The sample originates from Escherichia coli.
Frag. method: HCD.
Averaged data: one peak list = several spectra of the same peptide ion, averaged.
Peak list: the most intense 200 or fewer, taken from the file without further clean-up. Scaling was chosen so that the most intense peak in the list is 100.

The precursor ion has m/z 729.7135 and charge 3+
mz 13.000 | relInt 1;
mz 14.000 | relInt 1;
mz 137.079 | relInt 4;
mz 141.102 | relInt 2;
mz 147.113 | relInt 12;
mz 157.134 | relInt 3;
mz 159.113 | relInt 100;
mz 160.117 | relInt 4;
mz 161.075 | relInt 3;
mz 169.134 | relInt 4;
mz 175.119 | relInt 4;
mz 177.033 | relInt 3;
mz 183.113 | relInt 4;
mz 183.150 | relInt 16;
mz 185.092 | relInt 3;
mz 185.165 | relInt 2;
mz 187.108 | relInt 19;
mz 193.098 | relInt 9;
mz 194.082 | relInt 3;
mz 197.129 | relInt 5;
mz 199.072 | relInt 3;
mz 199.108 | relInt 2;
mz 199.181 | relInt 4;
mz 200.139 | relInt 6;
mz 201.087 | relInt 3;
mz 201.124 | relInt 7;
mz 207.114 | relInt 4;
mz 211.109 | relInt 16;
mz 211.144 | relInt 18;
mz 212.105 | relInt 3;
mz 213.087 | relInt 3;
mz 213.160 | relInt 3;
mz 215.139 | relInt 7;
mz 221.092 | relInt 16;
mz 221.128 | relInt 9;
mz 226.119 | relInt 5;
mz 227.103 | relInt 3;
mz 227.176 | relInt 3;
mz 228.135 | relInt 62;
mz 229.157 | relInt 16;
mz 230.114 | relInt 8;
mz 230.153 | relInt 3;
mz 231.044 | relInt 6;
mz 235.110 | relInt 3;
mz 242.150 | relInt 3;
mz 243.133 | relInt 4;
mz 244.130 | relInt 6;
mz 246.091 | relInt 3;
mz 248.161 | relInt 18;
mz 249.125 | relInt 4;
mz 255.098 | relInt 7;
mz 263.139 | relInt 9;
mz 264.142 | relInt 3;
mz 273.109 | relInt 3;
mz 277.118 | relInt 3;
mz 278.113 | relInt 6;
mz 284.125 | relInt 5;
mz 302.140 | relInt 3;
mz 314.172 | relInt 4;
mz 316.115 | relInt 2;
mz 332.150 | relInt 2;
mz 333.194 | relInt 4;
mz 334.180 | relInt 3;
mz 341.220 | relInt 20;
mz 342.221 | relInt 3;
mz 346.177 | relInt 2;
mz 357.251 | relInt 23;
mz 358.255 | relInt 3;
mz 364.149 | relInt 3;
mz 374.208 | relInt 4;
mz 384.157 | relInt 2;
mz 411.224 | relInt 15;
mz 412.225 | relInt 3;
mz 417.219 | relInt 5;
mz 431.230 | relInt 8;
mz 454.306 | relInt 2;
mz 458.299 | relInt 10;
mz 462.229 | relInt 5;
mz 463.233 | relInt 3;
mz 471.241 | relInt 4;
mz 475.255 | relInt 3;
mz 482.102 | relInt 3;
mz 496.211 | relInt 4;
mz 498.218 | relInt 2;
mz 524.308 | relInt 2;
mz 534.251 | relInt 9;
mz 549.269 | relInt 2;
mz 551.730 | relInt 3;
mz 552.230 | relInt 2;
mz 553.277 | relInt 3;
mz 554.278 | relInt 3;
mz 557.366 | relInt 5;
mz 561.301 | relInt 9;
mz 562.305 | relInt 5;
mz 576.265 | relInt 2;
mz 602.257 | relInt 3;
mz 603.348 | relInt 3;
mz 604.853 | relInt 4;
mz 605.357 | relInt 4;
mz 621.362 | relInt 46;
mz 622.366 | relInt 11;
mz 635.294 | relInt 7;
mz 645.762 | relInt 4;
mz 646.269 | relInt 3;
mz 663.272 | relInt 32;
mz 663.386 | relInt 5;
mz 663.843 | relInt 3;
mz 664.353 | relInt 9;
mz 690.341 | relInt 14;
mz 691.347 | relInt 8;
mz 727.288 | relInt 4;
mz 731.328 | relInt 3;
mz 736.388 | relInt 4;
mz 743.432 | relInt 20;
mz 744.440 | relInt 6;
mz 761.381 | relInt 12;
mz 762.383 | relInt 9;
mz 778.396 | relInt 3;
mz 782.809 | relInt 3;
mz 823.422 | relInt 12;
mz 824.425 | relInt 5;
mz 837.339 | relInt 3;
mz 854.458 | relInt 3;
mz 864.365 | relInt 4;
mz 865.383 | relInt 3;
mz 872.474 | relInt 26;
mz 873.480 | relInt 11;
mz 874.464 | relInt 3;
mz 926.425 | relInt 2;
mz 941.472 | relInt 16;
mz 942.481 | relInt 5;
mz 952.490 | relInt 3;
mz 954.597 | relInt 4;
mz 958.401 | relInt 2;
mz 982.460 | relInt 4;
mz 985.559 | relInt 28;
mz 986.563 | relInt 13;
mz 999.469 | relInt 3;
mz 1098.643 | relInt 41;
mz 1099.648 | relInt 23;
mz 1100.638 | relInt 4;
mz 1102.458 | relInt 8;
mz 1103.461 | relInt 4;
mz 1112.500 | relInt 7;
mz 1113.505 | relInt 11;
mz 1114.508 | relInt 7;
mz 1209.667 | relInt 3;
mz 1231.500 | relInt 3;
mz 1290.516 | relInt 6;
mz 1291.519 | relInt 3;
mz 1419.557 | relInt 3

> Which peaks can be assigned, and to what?
y1 (147.113); b3 (242.150); y3 (357.251); y3 13C (358.255); y4 (458.299); y5 (557.366); y11-H2O^2 (604.853); y11-H2O^2 13C (605.357); y12^2 (663.386); y7 (743.432); y7 13C (744.440); y8-H2O (854.458); y8 (872.474); y8 13C (873.480); y9 (985.559); y9 13C (986.563); y10 (1098.643); y10 13C (1099.648); y10 13C2 (1100.638); y11-NH3 (1209.667)

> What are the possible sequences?
AGIC[Carbamidomethyl]GSC[Carbamidomethyl]RVQLLEGEVTPLK, firm

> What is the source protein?
Uncharacterized protein YcbX (ycbX, P75863), residues 325 to 344.

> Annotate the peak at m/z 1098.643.
The annotation at m/z 1098.643 is y10, which stands for the last 10 residues (LLEGEVTPLK), charge 1+.